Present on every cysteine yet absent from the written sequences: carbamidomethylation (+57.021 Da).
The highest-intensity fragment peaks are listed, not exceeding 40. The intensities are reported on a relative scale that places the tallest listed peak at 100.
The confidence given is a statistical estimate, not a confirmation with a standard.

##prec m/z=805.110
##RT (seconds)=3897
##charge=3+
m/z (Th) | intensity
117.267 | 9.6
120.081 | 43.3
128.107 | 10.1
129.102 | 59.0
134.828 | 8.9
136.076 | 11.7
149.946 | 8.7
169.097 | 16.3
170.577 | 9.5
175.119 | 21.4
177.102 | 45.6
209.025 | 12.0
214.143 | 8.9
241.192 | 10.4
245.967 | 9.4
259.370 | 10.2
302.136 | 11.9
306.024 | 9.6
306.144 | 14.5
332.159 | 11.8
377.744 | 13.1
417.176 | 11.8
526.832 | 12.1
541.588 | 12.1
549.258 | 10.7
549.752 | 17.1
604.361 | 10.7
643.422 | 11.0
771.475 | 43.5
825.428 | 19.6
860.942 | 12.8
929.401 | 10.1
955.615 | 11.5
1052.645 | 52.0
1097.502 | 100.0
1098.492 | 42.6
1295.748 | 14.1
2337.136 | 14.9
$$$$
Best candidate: GFTEALEKLENEPAIQQVLKR
Confidence: fairly confident
Modifications: none; Chemical formula: C107H177N29O34; Theoretical neutral mass: 2412.3013 Da; Share of listed intensity explained: 38%; Bonds covered: 7 of 20; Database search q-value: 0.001; Source protein: Peroxisomal acyl-coenzyme A oxidase 2 (ACOX2, Q99424); Location: 554-574; Organism: Homo sapiens; Precursor neutral mass: 2412.308 Da; Residues whose order the peaks leave open: G1-T3, E4-E10, N11-E12, A14-I15, Q17-K20
Annotated peaks: y1 175.119, y5 643.422, y6 771.475, y8 955.615, y9 1052.645, y9^2 526.832, y11 1295.748, b3 306.144, b4-18 417.176, a2 177.102, int. TEA 302.136, imm(F) 120.081

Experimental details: Derived from Homo sapiens. The sample: run type: fraction series; material: kidney cortex biopsy, pooled; fraction: gel slice 10. Proteolysis was carried out with trypsin. Analysis was carried out on Q Exactive HF.